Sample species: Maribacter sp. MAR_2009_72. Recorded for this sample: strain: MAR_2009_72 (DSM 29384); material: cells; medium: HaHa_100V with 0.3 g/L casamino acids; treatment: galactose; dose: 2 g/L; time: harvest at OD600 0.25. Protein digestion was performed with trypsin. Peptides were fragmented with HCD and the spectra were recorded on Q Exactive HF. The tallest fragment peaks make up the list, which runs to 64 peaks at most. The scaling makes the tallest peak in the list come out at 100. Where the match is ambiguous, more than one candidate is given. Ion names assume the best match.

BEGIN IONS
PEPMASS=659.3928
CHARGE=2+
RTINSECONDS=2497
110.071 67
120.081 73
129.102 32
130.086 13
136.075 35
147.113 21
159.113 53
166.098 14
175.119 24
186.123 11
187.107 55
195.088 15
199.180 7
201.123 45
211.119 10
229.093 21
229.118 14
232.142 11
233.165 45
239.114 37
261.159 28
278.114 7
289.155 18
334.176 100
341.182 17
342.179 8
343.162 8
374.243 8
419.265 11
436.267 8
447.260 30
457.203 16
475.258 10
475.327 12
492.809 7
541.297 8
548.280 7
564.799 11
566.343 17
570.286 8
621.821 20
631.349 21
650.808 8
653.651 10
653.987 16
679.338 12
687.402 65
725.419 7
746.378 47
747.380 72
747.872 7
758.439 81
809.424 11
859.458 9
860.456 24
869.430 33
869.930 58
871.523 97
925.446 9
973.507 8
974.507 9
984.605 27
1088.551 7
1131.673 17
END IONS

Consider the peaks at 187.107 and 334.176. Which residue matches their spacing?
With a residue mass of 147.068, phenylalanine (F) matches the gap of 147.069.

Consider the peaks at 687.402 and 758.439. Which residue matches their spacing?
Gap of 71.037 observed, consistent with residue mass 71.037 for alanine (A).

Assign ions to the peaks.
m/z 147.11: y1 +K
m/z 475.33: y4 +KTV
m/z 687.40: y6 +PD
m/z 758.44: y7 +A
m/z 871.52: y8 +I
m/z 436.27: y8(2+)
m/z 984.61: y9 +I
m/z 492.81: y9(2+)
m/z 1131.67: y10 +F
m/z 566.34: y10(2+)
m/z 187.11: b2 +SV
m/z 334.18: b3 +F
m/z 447.26: b4 +I
m/z 129.10: y1-H2O
m/z 130.09: y1-NH3
m/z 159.11: a2
m/z 419.27: a4
m/z 201.12: internal TV
m/z 233.17: internal FI-CO
m/z 261.16: internal FI
m/z 341.18: internal PDK
m/z 374.24: internal FII
m/z 541.30: internal PDKTV
m/z 120.08: Imm-F

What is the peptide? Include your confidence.
* SVFIIAPDKTVK: confident

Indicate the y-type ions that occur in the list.
y1, y4, y6, y7, y8, y9 and y10.

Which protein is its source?
Alkyl hydroperoxide reductase subunit AhpC (Peroxiredoxin) (SAMN05192545_2295, A0ABY0UM55, Maribacter dokdonensis), residues 124 to 135; the same sequence is also encoded elsewhere (other genes: 2).

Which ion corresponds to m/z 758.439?
That peak, m/z 758.439, is y7: the last 7 residues (APDKTVK), charge 1+.

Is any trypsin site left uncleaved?
The number of missed sites is 1: after K9.